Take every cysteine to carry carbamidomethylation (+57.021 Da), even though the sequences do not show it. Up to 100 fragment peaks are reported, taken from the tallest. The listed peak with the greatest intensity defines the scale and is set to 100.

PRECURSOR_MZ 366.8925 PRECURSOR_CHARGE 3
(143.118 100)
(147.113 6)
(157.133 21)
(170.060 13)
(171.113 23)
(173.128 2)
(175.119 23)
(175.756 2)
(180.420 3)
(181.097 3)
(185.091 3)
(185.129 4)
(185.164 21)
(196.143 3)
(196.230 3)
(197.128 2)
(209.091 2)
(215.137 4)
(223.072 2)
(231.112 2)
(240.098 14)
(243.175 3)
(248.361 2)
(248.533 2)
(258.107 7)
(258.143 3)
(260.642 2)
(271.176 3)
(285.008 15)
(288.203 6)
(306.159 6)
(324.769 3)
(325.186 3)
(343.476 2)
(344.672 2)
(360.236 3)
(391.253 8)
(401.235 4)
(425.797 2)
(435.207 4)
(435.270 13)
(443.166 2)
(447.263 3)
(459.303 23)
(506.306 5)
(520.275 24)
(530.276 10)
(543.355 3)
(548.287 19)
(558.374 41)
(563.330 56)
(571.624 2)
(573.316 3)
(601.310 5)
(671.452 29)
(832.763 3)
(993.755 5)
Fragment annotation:
143.12	a2
558.37	y5
671.45	y6
459.30	y4
171.11	b2
147.11	y1
360.24	y3
271.18	y5-NH3(2+)
Match: GLEQIVVRGK, almost certain, 99%
Monoisotopic mass: 1097.6557 Da; Precursor error: -0.0 ppm; Share of listed intensity explained: 39%; Backbone bonds with an ion: 6 of 9; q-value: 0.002; From protein: Vitellogenin-6 (vit-6, P18948); Location: 757-766; Precursor neutral mass: 1097.656 Da; Order not fixed by the main ion series: G1-L2, E3-Q4, R8-G9

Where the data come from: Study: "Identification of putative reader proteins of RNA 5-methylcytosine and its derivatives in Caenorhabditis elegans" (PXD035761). Sample origin: Caenorhabditis elegans. Recorded for this sample: material: whole worm lysate, RNA bait pulldown; time: gravid adult; medium: NGM plates with E. coli HB101. The peptides result from digestion with trypsin. Spectra from Q Exactive. These are deconvoluted peaks, so an ion of higher charge, the precursor included, can appear at its 1+ m/z.